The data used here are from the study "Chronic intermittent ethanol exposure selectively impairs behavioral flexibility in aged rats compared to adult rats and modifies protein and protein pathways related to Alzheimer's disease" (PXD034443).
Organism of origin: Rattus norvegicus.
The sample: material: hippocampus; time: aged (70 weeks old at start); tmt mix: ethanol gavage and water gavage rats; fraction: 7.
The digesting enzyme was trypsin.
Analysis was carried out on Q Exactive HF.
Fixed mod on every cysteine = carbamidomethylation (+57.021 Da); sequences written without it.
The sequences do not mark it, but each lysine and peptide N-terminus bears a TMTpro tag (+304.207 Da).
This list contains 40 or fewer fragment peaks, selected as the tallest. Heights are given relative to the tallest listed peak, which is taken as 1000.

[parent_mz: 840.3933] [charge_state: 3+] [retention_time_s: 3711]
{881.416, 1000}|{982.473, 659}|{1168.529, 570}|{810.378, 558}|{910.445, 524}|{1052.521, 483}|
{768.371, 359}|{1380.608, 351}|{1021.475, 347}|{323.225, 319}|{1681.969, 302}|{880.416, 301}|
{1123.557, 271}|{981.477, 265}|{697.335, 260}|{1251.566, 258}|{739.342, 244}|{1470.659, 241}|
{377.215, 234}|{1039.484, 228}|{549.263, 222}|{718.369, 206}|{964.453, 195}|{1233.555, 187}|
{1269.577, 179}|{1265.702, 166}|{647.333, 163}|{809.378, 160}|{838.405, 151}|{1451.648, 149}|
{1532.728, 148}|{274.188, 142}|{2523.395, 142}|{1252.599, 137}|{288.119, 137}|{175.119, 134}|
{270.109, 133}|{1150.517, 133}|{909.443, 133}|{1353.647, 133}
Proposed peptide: ESGCAATGETEAAAAAAFGDTTR (0.90)
Elemental formula: C96[13C]7H164N28[15N]2O41S | Calculated mass: 2518.1567 Da | Mass error: +0.6 ppm | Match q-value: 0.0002 | Residues the ladder does not order: E1-A5, T7-A14, A16-F18, G19-D20
Labelled peaks:
m/z 175.119: y1
m/z 377.215: y3
m/z 549.263: y5
m/z 838.405: y8
m/z 909.443: y9
m/z 809.378: b5
m/z 880.416: b6